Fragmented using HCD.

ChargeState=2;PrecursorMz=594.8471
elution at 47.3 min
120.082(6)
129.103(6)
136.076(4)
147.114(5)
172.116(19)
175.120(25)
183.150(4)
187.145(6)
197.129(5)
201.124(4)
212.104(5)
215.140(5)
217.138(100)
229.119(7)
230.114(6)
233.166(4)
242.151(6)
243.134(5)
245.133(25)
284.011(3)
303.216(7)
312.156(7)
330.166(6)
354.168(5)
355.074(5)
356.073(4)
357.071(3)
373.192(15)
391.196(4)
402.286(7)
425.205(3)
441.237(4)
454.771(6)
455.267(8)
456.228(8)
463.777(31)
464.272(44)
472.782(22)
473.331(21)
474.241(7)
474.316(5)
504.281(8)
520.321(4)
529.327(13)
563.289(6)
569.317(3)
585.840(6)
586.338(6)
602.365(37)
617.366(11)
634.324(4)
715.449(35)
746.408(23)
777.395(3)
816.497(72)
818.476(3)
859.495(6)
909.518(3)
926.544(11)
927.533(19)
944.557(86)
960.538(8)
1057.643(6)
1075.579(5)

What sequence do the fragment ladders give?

A precursor at m/z 594.8471 with charge 2+ means a neutral mass of 1187.680 Da.

y ions read from the C-terminal end; the starting point is water plus a proton (19.018):
y1 175.120: +156.102 = R
y2 303.216: +128.096 = K
y3 402.286: +99.070 = V
y5 602.365: +200.079 = a mass that would fit A + E
y6 715.449: +113.084 = L/I
y7 816.497: +101.048 = T
y8 944.557: +128.060 = Q
y9 1057.643: +113.086 = L/I
Delta (MH+ - last y): 131.04 = M

The b series goes from the N-terminus, and its starting value is a proton (1.007):
b2 245.133: +244.126 = a mass that would fit F + P, or L/I + M
b3 373.192: +128.059 = Q
b4 474.241: +101.049 = T

Combined: MLQTL[200.079 Da]VKR. These steps give only the mass of each gap. L is written for L/I.

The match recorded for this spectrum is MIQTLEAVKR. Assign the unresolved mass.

200.079 Da is EA, whose residues add up to 200.080.
Its calculated mass is 1187.670 Da, and the precursor gives 1187.680.

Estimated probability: 99%
Labelled peaks: 175.120 [y1], 187.145 [TL-CO internal], 197.129 [TL-H2O internal], 212.104 [QT-H2O internal], 215.140 [TL internal], 217.138 [a2], 230.114 [QT internal], 242.151 [IQ internal], 243.134 [LE internal], 245.133 [b2], 303.216 [y2], 373.192 [b3], 402.286 [y3], 456.228 [b4-H2O], 463.777 [y8-H2O 2+], 464.272 [y8-NH3 2+], 472.782 [y8 2+], 474.241 [b4], 520.321 [y9-H2O 2+], 529.327 [y9 2+], 569.317 [b5-H2O], 585.840 [prec-H2O 2+], 586.338 [prec-NH3 2+], 602.365 [y5], 715.449 [y6], 816.497 [y7], 926.544 [y8-H2O], 927.533 [y8-NH3], 944.557 [y8], 1057.643 [y9]